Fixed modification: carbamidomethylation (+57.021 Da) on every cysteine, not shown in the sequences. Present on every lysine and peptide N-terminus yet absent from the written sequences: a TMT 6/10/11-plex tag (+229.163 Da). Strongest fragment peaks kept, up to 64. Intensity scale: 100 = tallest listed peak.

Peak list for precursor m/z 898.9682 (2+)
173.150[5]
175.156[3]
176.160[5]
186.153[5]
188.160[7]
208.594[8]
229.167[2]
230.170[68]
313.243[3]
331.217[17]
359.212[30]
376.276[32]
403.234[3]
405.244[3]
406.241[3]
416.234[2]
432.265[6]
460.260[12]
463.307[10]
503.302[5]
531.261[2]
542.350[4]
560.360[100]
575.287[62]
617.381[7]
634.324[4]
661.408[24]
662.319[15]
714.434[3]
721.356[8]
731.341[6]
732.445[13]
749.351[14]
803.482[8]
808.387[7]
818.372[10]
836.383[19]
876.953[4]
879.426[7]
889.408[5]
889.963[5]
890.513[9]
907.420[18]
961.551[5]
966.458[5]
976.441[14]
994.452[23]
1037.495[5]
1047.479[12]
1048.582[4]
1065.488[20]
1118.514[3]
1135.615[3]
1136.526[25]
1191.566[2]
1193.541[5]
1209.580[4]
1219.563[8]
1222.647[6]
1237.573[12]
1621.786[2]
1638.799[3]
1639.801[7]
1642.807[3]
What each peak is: 376.276 (y1), 463.307 (y2), 560.360 (y3), 661.408 (y4), 732.445 (y5), 803.482 (y6), 890.513 (y7), 961.551 (y8), 1048.582 (y9), 1135.615 (y10), 1222.647 (y11), 359.212 (b1), 460.260 (b2), 575.287 (b3), 662.319 (b4), 749.351 (b5), 836.383 (b6), 907.420 (b7), 994.452 (b8), 1065.488 (b9), 1136.526 (b10), 1237.573 (b11), 542.350 (y3-H2O), 714.434 (y5-H2O), 731.341 (b5-H2O), 818.372 (b6-H2O), 889.408 (b7-H2O), 976.441 (b8-H2O), 1047.479 (b9-H2O), 1118.514 (b10-H2O), 1219.563 (b11-H2O), 331.217 (a1), 432.265 (a2), 634.324 (a4), 721.356 (a5), 808.387 (a6), 879.426 (a7), 966.458 (a8), 1037.495 (a9), 1209.580 (a11), 889.963 (precursor-H2O++), 230.170 (cleaved tag)
Sequence: ETDSSSASAATPSK 0.99
PTMs: only the fixed ones; Molecular formula: C68[13C]8H127N17[15N]2O30; Calculated mass: 1795.9205 Da; Cleavages seen: 13 of 13; Source protein: Ubiquitin carboxyl-terminal hydrolase 14 (USP14, P54578); Position in protein: 225-238; Observed mass: 1795.922 Da

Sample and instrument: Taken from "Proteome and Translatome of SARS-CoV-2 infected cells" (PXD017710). The biological material was derived from Homo sapiens. Sample details: run type: fraction series; material: cells; fraction: 2. The proteins were cleaved with trypsin. Peptides were fragmented with HCD and the spectra were recorded on Q Exactive HF.